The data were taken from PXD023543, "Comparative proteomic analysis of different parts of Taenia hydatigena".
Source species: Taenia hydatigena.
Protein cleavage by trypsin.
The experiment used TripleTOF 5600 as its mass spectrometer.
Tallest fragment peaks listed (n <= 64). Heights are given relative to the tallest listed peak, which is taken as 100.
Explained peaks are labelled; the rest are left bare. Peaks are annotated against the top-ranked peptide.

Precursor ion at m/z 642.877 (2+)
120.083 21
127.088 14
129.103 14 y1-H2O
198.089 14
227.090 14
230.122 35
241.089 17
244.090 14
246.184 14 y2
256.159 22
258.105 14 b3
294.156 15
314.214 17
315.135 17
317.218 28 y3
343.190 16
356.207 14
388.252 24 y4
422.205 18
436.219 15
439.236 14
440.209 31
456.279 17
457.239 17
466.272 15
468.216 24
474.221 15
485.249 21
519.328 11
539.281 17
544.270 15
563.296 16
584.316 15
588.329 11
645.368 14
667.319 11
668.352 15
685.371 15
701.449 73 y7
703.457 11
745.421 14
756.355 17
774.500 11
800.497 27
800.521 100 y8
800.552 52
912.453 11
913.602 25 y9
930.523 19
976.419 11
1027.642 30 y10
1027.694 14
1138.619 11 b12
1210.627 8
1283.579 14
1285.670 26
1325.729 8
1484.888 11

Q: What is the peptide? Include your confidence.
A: GAENIVSLLAAVK
Conf.: 0.99
Also possible: none found